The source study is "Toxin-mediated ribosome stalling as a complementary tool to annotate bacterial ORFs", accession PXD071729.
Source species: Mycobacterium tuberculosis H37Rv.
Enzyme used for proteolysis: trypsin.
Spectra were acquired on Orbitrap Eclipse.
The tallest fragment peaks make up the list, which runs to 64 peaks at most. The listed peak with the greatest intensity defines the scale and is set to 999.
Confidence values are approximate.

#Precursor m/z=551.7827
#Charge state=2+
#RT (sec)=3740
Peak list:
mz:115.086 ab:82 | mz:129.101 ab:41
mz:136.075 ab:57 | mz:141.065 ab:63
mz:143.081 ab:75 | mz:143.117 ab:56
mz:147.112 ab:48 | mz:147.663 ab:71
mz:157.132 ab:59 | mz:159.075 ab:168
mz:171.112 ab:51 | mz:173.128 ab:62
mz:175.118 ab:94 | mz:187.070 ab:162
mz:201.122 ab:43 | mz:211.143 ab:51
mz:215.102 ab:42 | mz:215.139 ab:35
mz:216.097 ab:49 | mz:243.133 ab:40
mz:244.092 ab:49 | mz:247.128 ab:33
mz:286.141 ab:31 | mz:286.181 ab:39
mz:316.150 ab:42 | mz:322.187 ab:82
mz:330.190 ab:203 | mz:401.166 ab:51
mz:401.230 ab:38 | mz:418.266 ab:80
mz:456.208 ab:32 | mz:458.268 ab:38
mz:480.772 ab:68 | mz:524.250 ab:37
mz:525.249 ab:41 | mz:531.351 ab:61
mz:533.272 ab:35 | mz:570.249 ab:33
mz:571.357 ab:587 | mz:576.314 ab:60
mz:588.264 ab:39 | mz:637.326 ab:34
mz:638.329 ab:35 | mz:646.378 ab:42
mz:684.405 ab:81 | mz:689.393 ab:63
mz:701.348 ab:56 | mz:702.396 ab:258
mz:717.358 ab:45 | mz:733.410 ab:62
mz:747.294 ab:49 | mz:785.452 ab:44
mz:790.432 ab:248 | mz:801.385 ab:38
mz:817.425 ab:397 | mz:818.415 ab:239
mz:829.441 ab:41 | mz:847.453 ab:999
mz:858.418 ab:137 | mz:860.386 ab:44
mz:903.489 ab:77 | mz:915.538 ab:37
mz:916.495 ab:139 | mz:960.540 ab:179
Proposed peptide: GEVDMPVTVR
Estimated probability: 99%
PTMs: none
Molecular formula: C46H79N13O16S
Theoretical neutral mass: 1101.5488 Da
Error: +1.8 ppm
Bond coverage: 5 of 9
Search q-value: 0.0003
Organism: Mycobacterium tuberculosis
Observed mass: 1101.551 Da
Fragment assignments:
| m/z | ion |
|---|---|
| 159.08 | a2 |
| 175.12 | y1 |
| 187.07 | b2 |
| 286.14 | b3 |
| 286.18 | y5++ |
| 401.17 | b4 |
| 571.36 | y5 |
| 702.40 | y6 |
| 817.43 | y7 |
| 916.50 | y8 |
Looks chimeric with: AALGGSDISAIK (2+, m/z 551.81): b2 143.08, y1 147.11, y4 418.27, y5 531.35, y6 646.38, y7 733.41, y8 790.43, y9 847.45, y10 960.54